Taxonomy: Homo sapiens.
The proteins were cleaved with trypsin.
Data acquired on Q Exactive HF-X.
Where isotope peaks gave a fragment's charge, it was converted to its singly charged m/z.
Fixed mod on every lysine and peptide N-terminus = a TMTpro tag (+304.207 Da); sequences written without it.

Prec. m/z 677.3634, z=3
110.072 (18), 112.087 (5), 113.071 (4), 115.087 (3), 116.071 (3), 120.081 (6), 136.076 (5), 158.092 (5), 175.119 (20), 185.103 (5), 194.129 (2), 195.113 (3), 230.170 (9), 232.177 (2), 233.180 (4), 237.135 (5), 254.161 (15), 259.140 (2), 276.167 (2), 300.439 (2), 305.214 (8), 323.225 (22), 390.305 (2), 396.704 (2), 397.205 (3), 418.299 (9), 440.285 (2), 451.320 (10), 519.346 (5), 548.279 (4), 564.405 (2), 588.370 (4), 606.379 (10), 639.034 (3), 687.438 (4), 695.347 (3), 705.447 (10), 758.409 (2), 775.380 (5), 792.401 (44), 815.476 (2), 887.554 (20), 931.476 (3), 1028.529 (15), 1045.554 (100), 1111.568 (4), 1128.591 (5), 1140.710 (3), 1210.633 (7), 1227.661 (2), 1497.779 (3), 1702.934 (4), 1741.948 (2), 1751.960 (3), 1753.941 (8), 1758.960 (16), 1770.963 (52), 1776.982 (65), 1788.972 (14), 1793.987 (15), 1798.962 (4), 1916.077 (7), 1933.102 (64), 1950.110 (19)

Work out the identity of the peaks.
175.12 [y1 +R], 276.17 [y2 +T], 548.28 [y5 +GSQ], 695.35 [y6 +F], 792.40 [y7 +P], 396.70 [y7²⁺], 1045.55 [y9 +PR], 418.30 [b1 +L], 519.35 [b2 +T], 606.38 [b3 +S], 705.45 [b4 +V], 158.09 [y1-NH3], 259.14 [y2-NH3], 775.38 [y7-NH3], 931.48 [y8-NH3], 1028.53 [y9-NH3], 1128.59 [y10-H3PO4], 1227.66 [y11-H3PO4], 588.37 [b3-H2O], 687.44 [b4-H2O], 887.55 [b6-H3PO4], 1140.71 [b8-H3PO4], 390.31 [a1], 254.16 [internal PR], 112.09 [imm. R-NH3], 120.08 [imm. F], 305.21 [whole tag]

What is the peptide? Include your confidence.
LTSVVT[+79.9663]PRPFGSQTR
ID confidence: 99%
Alternatives: n/a

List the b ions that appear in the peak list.
b1, b2, b3 and b4.